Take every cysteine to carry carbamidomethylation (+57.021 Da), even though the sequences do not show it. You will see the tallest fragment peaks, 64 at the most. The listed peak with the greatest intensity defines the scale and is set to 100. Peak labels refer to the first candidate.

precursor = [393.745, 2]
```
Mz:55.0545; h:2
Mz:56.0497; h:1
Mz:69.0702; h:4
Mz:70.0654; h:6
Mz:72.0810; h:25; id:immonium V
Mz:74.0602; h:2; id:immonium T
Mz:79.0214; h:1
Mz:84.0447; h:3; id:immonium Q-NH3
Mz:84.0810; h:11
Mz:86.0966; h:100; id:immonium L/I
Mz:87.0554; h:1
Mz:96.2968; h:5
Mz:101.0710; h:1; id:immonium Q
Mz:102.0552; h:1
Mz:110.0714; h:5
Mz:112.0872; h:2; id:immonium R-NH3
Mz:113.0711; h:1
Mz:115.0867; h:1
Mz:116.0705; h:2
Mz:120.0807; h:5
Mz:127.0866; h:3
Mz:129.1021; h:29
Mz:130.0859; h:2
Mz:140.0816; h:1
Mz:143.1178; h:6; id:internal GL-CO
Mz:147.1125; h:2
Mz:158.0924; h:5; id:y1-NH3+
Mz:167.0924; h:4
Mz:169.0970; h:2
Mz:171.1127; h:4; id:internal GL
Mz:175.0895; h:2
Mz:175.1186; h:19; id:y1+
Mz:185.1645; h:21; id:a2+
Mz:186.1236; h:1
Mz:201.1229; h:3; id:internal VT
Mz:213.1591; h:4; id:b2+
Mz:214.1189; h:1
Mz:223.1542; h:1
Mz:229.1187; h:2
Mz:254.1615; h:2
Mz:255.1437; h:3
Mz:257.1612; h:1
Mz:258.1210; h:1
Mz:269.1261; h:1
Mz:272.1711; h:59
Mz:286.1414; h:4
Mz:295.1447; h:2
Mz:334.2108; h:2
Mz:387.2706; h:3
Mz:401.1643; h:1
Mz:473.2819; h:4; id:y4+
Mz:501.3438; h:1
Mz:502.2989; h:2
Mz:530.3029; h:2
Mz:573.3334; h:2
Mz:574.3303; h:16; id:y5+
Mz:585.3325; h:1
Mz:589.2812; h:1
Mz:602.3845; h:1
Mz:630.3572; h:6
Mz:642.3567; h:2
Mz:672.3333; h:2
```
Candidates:
1. LVTGLQR (prob. 0.75)

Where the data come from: The sample was sourced from Escherichia coli. Protein digestion was performed with trypsin. Spectra from Q Exactive, fragmentation method HCD.